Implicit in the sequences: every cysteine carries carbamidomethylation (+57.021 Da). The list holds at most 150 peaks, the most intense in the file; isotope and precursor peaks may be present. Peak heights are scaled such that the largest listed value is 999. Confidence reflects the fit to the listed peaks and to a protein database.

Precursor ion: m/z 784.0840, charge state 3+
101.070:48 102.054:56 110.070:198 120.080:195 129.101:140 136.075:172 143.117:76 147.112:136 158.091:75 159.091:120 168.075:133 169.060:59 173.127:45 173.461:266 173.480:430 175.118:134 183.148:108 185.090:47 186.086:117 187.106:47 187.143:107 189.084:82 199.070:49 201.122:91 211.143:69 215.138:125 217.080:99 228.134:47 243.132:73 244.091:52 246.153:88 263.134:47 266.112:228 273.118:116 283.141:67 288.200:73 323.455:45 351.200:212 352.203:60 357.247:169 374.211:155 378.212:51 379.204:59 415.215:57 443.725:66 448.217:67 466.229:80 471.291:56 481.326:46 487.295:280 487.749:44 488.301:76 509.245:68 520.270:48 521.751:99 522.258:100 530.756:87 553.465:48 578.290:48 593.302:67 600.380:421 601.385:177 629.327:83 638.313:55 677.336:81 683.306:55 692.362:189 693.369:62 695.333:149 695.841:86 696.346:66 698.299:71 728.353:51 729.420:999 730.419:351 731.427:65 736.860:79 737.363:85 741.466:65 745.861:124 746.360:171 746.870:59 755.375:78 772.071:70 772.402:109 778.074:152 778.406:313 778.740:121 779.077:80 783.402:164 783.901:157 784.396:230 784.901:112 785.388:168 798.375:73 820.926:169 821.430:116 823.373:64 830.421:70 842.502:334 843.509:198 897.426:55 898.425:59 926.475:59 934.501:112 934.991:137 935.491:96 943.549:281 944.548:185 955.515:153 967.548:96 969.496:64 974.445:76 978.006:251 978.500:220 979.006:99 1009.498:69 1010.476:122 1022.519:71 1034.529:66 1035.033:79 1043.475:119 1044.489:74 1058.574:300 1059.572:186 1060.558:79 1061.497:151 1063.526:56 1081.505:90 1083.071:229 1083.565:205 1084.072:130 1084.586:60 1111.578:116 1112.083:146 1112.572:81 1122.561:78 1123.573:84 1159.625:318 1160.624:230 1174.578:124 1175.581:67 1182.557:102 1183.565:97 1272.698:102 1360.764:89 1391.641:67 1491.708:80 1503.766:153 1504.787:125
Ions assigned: a1 = 101.070, imm E = 102.054, imm H = 110.070, a2 = 158.091, b2-H2O = 168.075, b2-NH3 = 169.060, LS-CO internal = 173.127, y1 = 175.118, PL-CO internal = 183.148, b2 = 186.086, LT-CO internal = 187.143, TD-CO internal = 189.084, TD-H2O internal = 199.070, LS internal = 201.122, PL internal = 211.143, LT internal = 215.138, TD internal = 217.080, AGV internal = 228.134, IE internal = 243.132, y2 = 246.153, b3-NH3 = 266.112, b3 = 283.141, y3 = 374.211, b4-H2O = 378.212, b9-H2O(2+) = 415.215, b10-H2O(2+) = 443.725, b5-NH3 = 466.229, y4 = 487.295, y4 13C = 488.301, b12-H2O(2+) = 530.756, b7-H2O = 593.302, y5 = 600.380, y5 13C = 601.385, b14-NH3(2+) = 638.313, b8-H2O = 692.362, b8-H2O 13C = 693.369, b15-H2O(2+) = 695.333, b15-H2O(2+) 13C = 695.841, b15-H2O(2+) 13C2 = 696.346, y6 = 729.420, y6 13C = 730.419, y6 13C2 = 731.427, b16-H2O(2+) = 745.861, b16-NH3(2+) = 746.360, prec-H2O(3+) = 778.074, prec-NH3(3+) = 778.406, prec-NH3(3+) 13C = 778.740, prec-NH3(3+) 13C2 = 779.077, y15(2+) = 820.926, y15(2+) 13C = 821.430, y7 = 842.502, y7 13C = 843.509, y18(2+) = 934.501, y8 = 943.549, y8 13C = 944.548, y19-NH3(2+) = 969.496, y19(2+) = 978.006, y19(2+) 13C = 978.500, y19(2+) 13C2 = 979.006, y9 = 1058.574, y9 13C = 1059.572, b12-NH3 = 1061.497, y21(2+) = 1083.071, y21(2+) 13C = 1083.565, y21(2+) 13C2 = 1084.072, y22(2+) = 1111.578, y22(2+) 13C = 1112.083, y10 = 1159.625, y10 13C = 1160.624, b13-NH3 = 1174.578, b13-NH3 13C = 1175.581, y11 = 1272.698, b16-NH3 = 1491.708
Hits:
1) QGPLSAGVHGSSLTDTIELLQAR 99%
Mods: none | Elemental formula: C100H168N30O35 | Measured neutral mass: 2349.230 Da

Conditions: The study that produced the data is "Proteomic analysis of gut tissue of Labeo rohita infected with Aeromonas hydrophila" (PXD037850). This sample is of Labeo rohita origin. Proteomic comparison of intestine tissue of Labeo rohita (rohu) infected with Aeromonas hydrophila versus PBS-injected controls, sampled 48 hours after challenge. Label-free discovery proteomics on four pooled samples per group, with targeted SRM validation. Recorded for this sample: material: intestine tissue; treatment: vehicle (PBS injection); time: 48 hours post infection. Proteolytic enzyme: trypsin. Spectra from Orbitrap Fusion, fragmentation method HCD.